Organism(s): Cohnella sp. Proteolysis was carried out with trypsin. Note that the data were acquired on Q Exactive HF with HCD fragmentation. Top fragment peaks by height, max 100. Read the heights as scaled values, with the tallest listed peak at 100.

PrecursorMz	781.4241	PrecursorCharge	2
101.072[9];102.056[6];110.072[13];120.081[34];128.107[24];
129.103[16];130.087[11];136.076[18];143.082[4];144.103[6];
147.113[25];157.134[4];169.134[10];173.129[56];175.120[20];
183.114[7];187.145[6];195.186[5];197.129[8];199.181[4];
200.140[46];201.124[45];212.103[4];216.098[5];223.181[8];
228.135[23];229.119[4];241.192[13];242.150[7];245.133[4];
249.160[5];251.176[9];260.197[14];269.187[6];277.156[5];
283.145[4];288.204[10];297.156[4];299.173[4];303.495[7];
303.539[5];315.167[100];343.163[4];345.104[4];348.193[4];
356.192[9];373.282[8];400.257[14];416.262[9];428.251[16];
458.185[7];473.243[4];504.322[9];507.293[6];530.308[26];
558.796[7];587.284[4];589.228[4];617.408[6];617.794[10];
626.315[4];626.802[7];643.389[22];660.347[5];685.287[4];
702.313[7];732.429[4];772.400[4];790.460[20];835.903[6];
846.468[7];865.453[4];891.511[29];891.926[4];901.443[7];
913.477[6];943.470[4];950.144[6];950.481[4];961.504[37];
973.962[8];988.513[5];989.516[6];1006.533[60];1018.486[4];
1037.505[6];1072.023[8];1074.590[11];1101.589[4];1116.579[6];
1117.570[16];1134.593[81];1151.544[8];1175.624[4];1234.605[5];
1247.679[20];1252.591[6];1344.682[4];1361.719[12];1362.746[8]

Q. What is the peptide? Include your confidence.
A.
1. SINIQDTFLNQLR	0.99

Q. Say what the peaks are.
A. [(175.120, "y1+"), (288.204, "y2+"), (416.262, "y3+"), (530.308, "y4+"), (643.389, "y5+"), (790.460, "y6+"), (891.511, "y7+"), (1006.533, "y8+"), (1134.593, "y9+"), (1247.679, "y10+"), (1361.719, "y11+"), (201.124, "b2+"), (315.167, "b3+"), (428.251, "b4+"), (989.516, "y8-NH3+"), (1116.579, "y9-H2O+"), (1117.570, "y9-NH3+"), (558.796, "y9-H2O++"), (1344.682, "y11-NH3+"), (183.114, "b2-H2O+"), (297.156, "b3-H2O+"), (901.443, "b8-H2O+"), (173.129, "a2+"), (400.257, "a4+"), (200.140, "internal IN-CO"), (228.135, "internal IN"), (242.150, "internal IQ"), (356.192, "internal NIQ"), (101.072, "imm. Q"), (120.081, "imm. F")]